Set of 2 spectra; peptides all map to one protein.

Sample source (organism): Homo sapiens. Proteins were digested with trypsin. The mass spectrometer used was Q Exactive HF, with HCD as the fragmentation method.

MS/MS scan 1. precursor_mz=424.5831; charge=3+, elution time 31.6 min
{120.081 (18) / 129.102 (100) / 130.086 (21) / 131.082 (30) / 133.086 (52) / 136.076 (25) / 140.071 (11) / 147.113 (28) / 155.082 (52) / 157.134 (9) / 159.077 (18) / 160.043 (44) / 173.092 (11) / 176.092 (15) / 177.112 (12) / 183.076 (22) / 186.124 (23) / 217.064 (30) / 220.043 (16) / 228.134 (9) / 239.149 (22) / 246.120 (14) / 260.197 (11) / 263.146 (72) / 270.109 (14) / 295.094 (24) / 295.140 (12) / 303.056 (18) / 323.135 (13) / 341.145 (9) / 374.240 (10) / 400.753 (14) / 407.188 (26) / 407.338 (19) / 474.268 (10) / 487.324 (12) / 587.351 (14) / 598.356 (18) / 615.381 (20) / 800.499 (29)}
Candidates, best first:
* EASALGKQLNLK	confident
Fragment ions: 129.102 y1-H2O, 130.086 y1-NH3, 147.113 y1, 173.092 a2, 183.076 b2-H2O, 260.197 y2, 270.109 b3-H2O, 341.145 b4-H2O, 374.240 y3, 400.753 y7 2+, 487.324 y4, 598.356 y5-NH3, 615.381 y5, 800.499 y7

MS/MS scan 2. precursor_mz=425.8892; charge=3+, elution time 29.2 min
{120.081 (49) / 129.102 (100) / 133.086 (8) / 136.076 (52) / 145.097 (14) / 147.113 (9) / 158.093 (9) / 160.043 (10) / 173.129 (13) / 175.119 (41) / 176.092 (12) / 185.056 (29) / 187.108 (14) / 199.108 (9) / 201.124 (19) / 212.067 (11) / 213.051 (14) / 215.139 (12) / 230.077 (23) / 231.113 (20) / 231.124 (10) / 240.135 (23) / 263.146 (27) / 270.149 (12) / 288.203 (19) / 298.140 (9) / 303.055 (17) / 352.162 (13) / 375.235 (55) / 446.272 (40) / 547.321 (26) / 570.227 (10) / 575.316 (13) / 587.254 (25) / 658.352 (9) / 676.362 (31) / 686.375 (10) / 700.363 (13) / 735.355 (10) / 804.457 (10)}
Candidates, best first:
* DNLEKETASLR	confident
Fragment ions: 158.093 y1-NH3, 175.119 y1, 212.067 b2-H2O, 213.051 b2-NH3, 230.077 b2, 288.203 y2, 375.235 y3, 446.272 y4, 547.321 y5, 658.352 y6-H2O, 676.362 y6, 804.457 y7

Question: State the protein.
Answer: Apolipoprotein A-I (APOA1, P15497, Bos taurus).

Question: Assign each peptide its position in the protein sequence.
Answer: EASALGKQLNLK (57-68), DNLEKETASLR (96-106).

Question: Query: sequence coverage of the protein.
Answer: 9% (23 of 265 residues).